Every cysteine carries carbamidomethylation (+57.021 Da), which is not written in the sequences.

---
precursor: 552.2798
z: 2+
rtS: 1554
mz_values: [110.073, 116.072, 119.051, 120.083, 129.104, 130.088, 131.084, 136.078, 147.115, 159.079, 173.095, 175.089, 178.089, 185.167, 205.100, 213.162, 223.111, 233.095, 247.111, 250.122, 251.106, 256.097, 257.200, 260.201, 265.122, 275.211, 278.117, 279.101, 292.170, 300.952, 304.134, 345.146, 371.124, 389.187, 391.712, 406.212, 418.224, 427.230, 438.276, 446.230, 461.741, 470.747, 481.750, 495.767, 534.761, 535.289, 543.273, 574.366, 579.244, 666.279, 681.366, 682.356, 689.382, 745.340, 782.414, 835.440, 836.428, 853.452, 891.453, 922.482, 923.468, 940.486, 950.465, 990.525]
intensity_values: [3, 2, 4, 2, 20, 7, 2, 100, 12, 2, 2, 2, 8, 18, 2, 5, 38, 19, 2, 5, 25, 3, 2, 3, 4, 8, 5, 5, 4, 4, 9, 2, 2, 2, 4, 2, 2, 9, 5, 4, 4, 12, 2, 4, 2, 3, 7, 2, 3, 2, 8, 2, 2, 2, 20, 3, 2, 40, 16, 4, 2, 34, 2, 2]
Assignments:
129.104: y1-H2O
130.088: y1-NH3
131.084: int SA-CO
136.078: Y immonium
147.115: y1
159.079: int SA
173.095: int AT
223.111: a2
233.095: b2-H2O
250.122: int NY-CO
251.106: b2
257.200: y2-H2O
275.211: y2
278.117: int NY
292.170: int YK
304.134: b3-H2O
345.146: int TEN
391.712: y6^2+
406.212: int NYK
418.224: y7-H2O^2+
427.230: y7^2+
438.276: y3
461.741: y8-H2O^2+
470.747: y8^2+
535.289: y4-NH3
543.273: prec-H2O^2+
666.279: b6
681.366: y5
782.414: y6
835.440: y7-H2O
836.428: y7-NH3
853.452: y7
922.482: y8-H2O
923.468: y8-NH3
940.486: y8
Suggested sequence: YSATENYKK
Assignment confidence: almost certain
Modified residues: none; Share of listed intensity explained: 79%; Cleavages seen: 7 of 8; Protein's organism: Carnobacterium maltaromaticum; Measured neutral mass: 1102.545 Da; Peptide ends: one end was not made by the enzyme

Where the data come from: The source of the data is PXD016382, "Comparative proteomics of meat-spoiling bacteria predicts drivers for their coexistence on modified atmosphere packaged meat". Cells lysed in 8 M urea by bead beating, reduced (DTT), alkylated (chloroacetamide), trypsin digested, desalted; nanoLC C18 50 min gradient on Q Exactive HF-X, DDA, HCD, positive mode, label-free quantification. Recorded for this sample: material: bacterial cells; medium: meat simulation medium; time: exponential growth phase. Proteolysis: trypsin. Fragmentation by HCD; spectra measured on Q Exactive HF-X.